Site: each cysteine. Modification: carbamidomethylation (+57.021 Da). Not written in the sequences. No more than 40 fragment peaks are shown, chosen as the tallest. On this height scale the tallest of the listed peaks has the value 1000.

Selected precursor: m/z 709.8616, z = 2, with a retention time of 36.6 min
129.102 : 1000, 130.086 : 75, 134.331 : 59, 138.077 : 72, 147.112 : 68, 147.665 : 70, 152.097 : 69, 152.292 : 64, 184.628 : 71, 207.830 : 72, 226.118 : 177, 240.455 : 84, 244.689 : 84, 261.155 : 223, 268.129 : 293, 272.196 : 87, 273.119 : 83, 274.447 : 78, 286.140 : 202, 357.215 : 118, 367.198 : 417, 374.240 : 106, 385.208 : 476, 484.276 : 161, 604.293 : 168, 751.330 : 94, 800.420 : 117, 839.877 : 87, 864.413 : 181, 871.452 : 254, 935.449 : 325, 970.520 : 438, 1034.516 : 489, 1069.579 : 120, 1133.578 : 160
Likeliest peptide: [Acetyl]-DKVVALM[Oxidation]DDLNK
Assignment confidence: fairly high
Formula: C60H103N15O22S
Precursor mass error: -2.6 ppm
Intensity explained: 79%
Cleavages seen: 9 of 11
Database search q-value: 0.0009
From protein: Chromosome partitioning protein ParA (Fjoh_4571, A5FB50)
Protein's organism: Flavobacterium johnsoniae
Measured neutral mass: 1417.709 Da
Residues whose order the peaks leave open: D1-K2
Peak labels:
* 129.102 = y1-H2O
* 1034.516 = y9
* 385.208 = b3
* 970.520 = y9-CH4SO
* 367.198 = b3-H2O
* 935.449 = y8
* 268.129 = b2-H2O
* 871.452 = y8-CH4SO
* 261.155 = y2
* 286.140 = b2
* 864.413 = y7
* 604.293 = y5
* 484.276 = b4
* 1133.578 = y10
* 357.215 = a3
* 374.240 = y3
* 751.330 = y6
* 130.086 = y1-NH3
* 147.112 = y1

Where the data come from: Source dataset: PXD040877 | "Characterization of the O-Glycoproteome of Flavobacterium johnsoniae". The sample derives from Flavobacterium johnsoniae UW101. Recorded for this sample: strain: UW101; extract: SDS-PAGE gel bands, trypsin digest. Proteins were cut into peptides with trypsin. Analysis was carried out on Orbitrap Fusion Lumos.